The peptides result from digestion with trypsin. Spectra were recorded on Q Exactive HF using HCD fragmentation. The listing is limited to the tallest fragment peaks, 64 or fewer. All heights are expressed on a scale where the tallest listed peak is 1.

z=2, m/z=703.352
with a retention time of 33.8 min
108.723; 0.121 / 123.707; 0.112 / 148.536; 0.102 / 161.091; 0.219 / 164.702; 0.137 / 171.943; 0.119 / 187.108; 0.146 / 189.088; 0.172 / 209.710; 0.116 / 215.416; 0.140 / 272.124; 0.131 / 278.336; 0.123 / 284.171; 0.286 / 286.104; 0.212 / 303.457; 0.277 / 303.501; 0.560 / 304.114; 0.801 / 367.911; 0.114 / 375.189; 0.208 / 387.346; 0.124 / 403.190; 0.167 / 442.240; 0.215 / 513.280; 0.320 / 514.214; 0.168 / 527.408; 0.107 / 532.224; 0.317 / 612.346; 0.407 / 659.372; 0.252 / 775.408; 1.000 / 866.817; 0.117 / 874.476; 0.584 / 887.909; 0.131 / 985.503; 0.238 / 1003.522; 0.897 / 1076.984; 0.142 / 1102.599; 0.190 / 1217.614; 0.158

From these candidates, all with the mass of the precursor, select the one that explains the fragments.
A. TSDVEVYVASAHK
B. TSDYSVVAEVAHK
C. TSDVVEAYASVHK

TSDVEVYVASAHK (A). Count of matched b and y ions: 12 for A, 5 for B and 8 for C.

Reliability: 99%
Assignments:
| m/z | ion |
|---|---|
| 161.091 | a2 |
| 189.088 | b2 |
| 284.171 | y2 |
| 286.104 | b3-H2O |
| 304.114 | b3 |
| 442.240 | y4 |
| 513.280 | y5 |
| 514.214 | b5-H2O |
| 532.224 | b5 |
| 612.346 | y6 |
| 775.408 | y7 |
| 874.476 | y8 |
| 985.503 | y9-H2O |
| 1003.522 | y9 |
| 1102.599 | y10 |
| 1217.614 | y11 |